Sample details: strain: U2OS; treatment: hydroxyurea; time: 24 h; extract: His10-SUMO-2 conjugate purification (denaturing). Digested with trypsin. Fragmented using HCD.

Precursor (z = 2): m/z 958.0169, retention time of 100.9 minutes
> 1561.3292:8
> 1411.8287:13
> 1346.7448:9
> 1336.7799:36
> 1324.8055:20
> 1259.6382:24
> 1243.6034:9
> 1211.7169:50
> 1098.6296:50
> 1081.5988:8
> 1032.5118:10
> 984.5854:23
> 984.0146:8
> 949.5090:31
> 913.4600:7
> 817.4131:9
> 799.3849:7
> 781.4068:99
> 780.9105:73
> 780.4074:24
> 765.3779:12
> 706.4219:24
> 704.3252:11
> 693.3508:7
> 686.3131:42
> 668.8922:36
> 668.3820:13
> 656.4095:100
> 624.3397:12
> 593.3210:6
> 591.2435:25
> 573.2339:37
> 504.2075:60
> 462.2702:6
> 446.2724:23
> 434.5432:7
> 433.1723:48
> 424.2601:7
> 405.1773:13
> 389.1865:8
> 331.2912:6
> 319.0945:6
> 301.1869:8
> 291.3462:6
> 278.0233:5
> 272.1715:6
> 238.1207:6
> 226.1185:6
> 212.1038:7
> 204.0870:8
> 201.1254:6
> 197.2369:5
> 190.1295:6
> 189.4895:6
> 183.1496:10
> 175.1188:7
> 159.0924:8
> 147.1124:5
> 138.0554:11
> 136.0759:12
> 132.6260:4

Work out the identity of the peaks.
147.1124 y1 +K | 446.2724 y4 +GNK | 656.4095 y6 +PI | 984.5854 y9 +TNI | 1098.6296 y10 +N | 1211.7169 y11 +L | 1324.8055 y12 +L | 1411.8287 y13 +S | 706.4219 y13²⁺ | 433.1723 b4 | 504.2075 b5 +A | 591.2435 b6 +S | 704.3252 b7 +L | 817.4131 b8 +L | 1032.5118 b10 +NT | 1259.6382 b12 +NI | 1081.5988 y10-NH3 | 573.2339 b6-H2O | 686.3131 b7-H2O | 405.1773 a4 | 949.5090 prec-NH3²⁺ | 201.1254 SL internal

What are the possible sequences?
(-17.03)-QSSFASLLNTNIPIGNKK
Estimated confidence: 0.99

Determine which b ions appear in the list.
b4, b5, b6, b7, b8, b10 and b12.

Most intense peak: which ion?
You are looking at y6 at m/z 656.4095, which corresponds to the last 6 residues (PIGNKK), charge 1+.